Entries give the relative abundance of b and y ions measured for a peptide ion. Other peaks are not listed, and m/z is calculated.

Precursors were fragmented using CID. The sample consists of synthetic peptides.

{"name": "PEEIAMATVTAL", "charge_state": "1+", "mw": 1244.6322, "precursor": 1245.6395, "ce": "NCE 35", "ions": [[469.229, 17.9, "b4"], [540.266, 21.4, "b5"], [671.307, 25.0, "b6"], [706.380, 10.7, "y7"], [742.344, 67.9, "b7"], [843.392, 42.8, "b8"], [942.460, 57.1, "b9"], [1043.508, 60.7, "b10"], [1114.545, 100.0, "b11"]]}

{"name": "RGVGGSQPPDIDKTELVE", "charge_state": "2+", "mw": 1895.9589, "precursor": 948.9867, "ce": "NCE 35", "ions": [[427.241, 1.0, "b5"], [514.273, 8.0, "b6"], [531.272, 4.0, "y9++"], [532.778, 2.0, "b11++"], [590.303, 1.0, "y5"], [642.332, 100.0, "b7"], [654.339, 2.0, "b13++"], [704.863, 8.0, "b14++"], [718.398, 11.0, "y6"], [739.385, 10.0, "b8"], [769.384, 23.0, "b15++"], [825.926, 20.0, "b16++"], [833.425, 6.0, "y7"], [836.437, 3.0, "b9"], [875.460, 50.0, "b17++"], [951.464, 9.0, "b10"], [1064.548, 31.0, "b11"], [1158.589, 2.0, "y10"], [1179.575, 33.0, "b12"], [1255.642, 23.0, "y11"], [1307.670, 12.0, "b13"], [1408.718, 1.0, "b14"], [1537.760, 1.0, "b15"]]}

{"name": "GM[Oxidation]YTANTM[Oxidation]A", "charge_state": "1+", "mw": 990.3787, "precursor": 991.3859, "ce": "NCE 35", "ions": [[338.138, 6.2, "y3"], [368.127, 2.5, "b3"], [452.181, 40.0, "y4"], [469.175, 16.2, "b4"], [523.218, 25.0, "y5"], [540.212, 15.0, "b5"], [624.266, 43.8, "y6"], [654.255, 51.3, "b6"], [755.303, 83.7, "b7"], [787.329, 100.0, "y7"], [902.338, 80.0, "b8"]]}